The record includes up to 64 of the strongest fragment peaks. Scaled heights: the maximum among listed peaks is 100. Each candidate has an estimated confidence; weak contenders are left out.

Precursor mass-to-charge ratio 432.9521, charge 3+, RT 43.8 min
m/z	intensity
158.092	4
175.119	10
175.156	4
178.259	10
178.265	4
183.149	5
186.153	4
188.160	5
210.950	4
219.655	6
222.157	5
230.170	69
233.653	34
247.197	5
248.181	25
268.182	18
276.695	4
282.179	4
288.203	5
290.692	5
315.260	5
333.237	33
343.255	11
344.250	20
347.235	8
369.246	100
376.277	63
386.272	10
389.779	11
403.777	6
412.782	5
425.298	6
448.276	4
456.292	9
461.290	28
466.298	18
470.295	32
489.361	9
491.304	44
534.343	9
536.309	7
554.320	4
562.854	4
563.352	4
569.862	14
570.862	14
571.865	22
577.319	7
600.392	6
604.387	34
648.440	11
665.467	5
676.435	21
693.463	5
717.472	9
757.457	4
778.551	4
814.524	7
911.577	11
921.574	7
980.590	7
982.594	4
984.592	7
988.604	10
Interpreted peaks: 376.277 [y1], 491.304 [y2], 604.387 [y3], 717.472 [y4], 814.524 [y5], 911.577 [y6], 456.292 [y6++], 386.272 [b1], 290.692 [b3++], 693.463 [b4], 347.235 [b4++], 403.777 [b5++], 921.574 [b6], 461.290 [b6++], 466.298 [b2-NH3], 233.653 [b2-NH3++], 563.352 [b3-NH3], 282.179 [b3-NH3++], 676.435 [b4-NH3], 665.467 [a4], 536.309 [PPLLD internal], 230.170 [cleaved tag]
Possible peptides:
#1 (tmt)-RPPLLDK(tmt) 99%
Modified residues: a TMT 6/10/11-plex tag on the N-terminus and a TMT 6/10/11-plex tag on K7; Elemental formula: C54[13C]8H107N13[15N]2O14; Theoretical neutral mass: 1295.8331 Da; Backbone bonds with an ion: 6 of 6; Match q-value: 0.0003; Order not fixed by the main ion series: none

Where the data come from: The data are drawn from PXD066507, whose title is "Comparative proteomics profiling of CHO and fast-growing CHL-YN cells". The sample derives from Cricetulus griseus. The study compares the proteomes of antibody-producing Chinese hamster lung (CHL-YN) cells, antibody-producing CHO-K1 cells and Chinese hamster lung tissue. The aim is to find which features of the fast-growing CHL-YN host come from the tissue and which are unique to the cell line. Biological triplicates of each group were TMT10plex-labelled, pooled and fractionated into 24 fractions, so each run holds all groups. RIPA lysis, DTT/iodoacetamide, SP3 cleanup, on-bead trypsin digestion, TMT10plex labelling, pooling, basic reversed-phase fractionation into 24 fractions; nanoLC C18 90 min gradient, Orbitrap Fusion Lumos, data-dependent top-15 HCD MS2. The sample: tmt channels: CHO-K1-IgG cells, CHL-YN-IgG cells, lung tissue (triplicates); fraction: 24. Proteins were digested with trypsin. The spectra come from Orbitrap Fusion Lumos, and fragmentation was by HCD.